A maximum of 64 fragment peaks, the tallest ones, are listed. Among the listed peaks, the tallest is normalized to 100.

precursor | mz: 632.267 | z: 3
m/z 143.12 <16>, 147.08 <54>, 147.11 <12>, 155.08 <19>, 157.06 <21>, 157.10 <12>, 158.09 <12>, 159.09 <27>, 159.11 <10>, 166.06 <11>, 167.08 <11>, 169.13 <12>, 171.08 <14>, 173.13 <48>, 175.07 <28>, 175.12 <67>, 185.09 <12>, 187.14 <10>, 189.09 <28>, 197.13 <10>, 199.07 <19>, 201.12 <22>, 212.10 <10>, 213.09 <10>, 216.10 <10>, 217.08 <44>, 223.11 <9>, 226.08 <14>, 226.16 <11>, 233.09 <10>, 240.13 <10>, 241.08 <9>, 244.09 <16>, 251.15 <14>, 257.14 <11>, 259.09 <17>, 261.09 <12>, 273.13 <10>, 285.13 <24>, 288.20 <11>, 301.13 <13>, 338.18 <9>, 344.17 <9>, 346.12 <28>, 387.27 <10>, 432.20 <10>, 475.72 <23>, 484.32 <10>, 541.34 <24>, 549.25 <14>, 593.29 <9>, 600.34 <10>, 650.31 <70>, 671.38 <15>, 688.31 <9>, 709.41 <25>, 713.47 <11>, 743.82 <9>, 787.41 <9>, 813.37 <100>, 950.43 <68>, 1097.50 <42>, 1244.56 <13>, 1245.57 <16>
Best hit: SSSEEMFFHYGMTWR (99%)
Calculated mass: 1893.7814 Da | Matched intensity: 65% | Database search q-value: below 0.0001 | Precursor neutral mass: 1893.779 Da | Order taken from the database: S3-E5, G11-W14
What each peak is: y1 +R (175.12), y5 (650.31), y6 +Y (813.37), y7 +H (950.43), y7(2+) (475.72), y8 +F (1097.50), y8(2+) (549.25), y9 +F (1244.56), y10(2+) +M (688.31), b2 +SS (175.07), y1-17 (158.09), y2-17 (344.17), y11-18(2+) (743.82), b2-18 (157.06), b3-18 (244.09), a2 (147.08), internal SE-28 (189.09), internal SE-18 (199.07), internal SE (217.08), internal MT (233.09), internal EE-18 (241.08), internal FH-28 (257.14), internal EE (259.09), internal EM (261.09), internal HY-28 (273.13), internal FH (285.13), internal HY (301.13), internal SEE (346.12), internal FFH (432.20), immonium W (159.09), y9 M+1 (1245.57)

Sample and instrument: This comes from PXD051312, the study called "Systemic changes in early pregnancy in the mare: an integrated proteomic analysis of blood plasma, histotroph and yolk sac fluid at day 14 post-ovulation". The analysed material came from Equus caballus. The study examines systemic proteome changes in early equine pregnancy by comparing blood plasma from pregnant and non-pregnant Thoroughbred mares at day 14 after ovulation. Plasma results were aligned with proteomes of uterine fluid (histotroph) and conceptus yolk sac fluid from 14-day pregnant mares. Digestion enzyme: trypsin. The method of fragmentation was HCD.